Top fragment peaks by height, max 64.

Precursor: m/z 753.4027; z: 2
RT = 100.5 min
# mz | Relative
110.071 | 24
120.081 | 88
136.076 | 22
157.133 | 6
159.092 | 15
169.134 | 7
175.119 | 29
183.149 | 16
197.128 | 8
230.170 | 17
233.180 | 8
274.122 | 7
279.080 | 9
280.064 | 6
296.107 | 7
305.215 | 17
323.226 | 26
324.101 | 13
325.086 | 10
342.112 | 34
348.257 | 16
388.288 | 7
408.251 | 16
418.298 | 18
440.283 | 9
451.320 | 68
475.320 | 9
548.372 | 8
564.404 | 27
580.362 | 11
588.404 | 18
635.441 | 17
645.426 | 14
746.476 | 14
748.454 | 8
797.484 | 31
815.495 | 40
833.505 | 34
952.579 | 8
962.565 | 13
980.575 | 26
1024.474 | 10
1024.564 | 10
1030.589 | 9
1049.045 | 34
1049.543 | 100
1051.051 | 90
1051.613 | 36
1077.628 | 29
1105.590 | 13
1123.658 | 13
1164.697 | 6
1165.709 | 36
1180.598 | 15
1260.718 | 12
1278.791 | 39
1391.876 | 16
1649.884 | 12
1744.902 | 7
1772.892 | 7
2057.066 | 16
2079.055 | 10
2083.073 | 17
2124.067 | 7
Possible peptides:
1. [+304.2071]-LGLGTSFAIC[+57.0215]Y: 99%
Theoretical neutral mass: 1504.7920 Da
Precursor error: -0.8 ppm
Matched intensity: 31%
Protein: Metabotropic glutamate receptor 3 (Grm3, P31422)
Protein positions: 646-656
Precursor neutral mass: 1504.791 Da
Specificity: one end was not made by the enzyme
Assignments:
m/z 342.112: y2
m/z 418.298: b1
m/z 475.320: b2
m/z 588.404: b3
m/z 645.426: b4
m/z 746.476: b5
m/z 833.505: b6
m/z 980.575: b7
m/z 1051.613: b8
m/z 1164.697: b9
m/z 324.101: y2-H2O
m/z 815.495: b6-H2O
m/z 962.565: b7-H2O
m/z 952.579: a7
m/z 120.081: immonium F
m/z 136.076: immonium Y
m/z 305.215: intact tag

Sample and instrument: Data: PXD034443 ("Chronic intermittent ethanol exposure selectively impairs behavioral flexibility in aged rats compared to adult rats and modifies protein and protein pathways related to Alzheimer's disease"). In terms of species, the sample is from Rattus norvegicus. Conditions of this sample: material: hippocampus; time: young adult (8 weeks old at start); tmt mix: ethanol gavage and water gavage rats; fraction: 16. Protease: trypsin. Data acquired on Q Exactive HF.